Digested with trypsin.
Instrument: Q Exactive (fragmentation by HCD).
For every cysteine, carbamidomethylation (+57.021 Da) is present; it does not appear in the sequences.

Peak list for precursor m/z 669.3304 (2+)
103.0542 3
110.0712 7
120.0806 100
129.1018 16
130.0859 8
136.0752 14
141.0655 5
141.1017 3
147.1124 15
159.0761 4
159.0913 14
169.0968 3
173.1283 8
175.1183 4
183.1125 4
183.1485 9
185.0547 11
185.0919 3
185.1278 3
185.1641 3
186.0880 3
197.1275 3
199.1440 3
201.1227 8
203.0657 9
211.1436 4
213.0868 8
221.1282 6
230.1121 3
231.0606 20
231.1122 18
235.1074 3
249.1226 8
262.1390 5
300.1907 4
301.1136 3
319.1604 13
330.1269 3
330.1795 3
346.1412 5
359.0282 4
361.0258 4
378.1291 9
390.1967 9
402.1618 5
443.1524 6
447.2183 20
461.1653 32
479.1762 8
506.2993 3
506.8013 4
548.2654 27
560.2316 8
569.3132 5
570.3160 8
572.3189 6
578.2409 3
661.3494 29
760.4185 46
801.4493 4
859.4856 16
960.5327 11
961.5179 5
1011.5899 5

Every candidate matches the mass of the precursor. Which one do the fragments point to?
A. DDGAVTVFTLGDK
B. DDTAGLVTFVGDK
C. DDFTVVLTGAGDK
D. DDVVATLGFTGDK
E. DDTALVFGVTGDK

(C)

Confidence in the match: 99%
Marked peaks: 120.08 = Imm-F | 129.10 = y1-H2O | 130.09 = y1-NH3 | 141.07 = int(TG-H2O) | 147.11 = y1 | 159.08 = int(TG) | 173.13 = int(TV-CO) | 183.11 = int(TV-H2O) | 186.09 = int(GAG) | 199.14 = int(VV) | 201.12 = int(TV) | 203.07 = a2 | 221.13 = int(FT-CO) | 230.11 = int(TGA) | 231.06 = b2 | 231.11 = int(FT-H2O) | 249.12 = int(FT) | 262.14 = y2 | 300.19 = int(TVV) | 301.11 = int(GAGD) | 319.16 = y3 | 378.13 = b3 | 390.20 = y4 | 447.22 = y5 | 461.17 = b4-H2O | 479.18 = b4 | 548.27 = y6 | 560.23 = b5-H2O | 578.24 = b5 | 661.35 = y7 | 760.42 = y8 | 859.49 = y9 | 960.53 = y10